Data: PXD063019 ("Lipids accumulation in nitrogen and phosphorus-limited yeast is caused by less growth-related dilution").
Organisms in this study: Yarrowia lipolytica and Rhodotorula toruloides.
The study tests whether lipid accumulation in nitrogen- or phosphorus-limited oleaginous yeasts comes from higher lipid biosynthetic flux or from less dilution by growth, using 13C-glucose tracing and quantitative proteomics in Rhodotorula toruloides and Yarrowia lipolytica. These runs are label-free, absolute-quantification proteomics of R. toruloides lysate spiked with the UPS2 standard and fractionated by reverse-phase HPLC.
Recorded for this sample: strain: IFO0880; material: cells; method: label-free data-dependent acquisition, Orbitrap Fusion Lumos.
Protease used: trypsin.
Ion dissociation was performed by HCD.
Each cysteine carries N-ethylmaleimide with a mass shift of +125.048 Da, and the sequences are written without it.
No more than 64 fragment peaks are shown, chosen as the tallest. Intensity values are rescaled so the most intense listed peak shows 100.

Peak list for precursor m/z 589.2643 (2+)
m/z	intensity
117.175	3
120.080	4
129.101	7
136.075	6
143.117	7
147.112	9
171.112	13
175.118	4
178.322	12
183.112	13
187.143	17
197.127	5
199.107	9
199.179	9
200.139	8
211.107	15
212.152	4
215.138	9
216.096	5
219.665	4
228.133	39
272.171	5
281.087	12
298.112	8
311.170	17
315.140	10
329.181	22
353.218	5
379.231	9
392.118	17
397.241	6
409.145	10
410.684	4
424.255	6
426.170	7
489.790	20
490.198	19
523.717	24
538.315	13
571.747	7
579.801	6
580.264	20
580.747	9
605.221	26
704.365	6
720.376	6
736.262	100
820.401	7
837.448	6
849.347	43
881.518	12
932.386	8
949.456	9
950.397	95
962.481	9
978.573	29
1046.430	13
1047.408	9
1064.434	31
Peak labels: 147.112 y1 +K | 490.198 y3 +CD | 605.221 y4 +D | 736.262 y5 +M | 849.347 y6 +I | 950.397 y7 +T | 1064.434 y8 +N | 228.133 b2 +LN | 329.181 b3 +T | 129.101 y1-18 | 932.386 y7-18 | 1046.430 y8-18 | 1047.408 y8-17 | 523.717 y8-18^2 | 211.107 b2-17 | 311.170 b3-18 | 424.255 b4-18 | 200.139 a2 | 580.264 p-18^2 | 580.747 p-17^2 | 187.143 int TI-28 | 197.127 int TI-18 | 215.138 int TI | 216.096 int NT
Suggested sequence: LNTIMDCDK (high, 99%)
Calculated mass: 1176.5155 Da
Precursor error: -1.2 ppm
Bond coverage: 7 of 8
Precursor neutral mass: 1176.514 Da
Order not shown by the fragments: C7-D8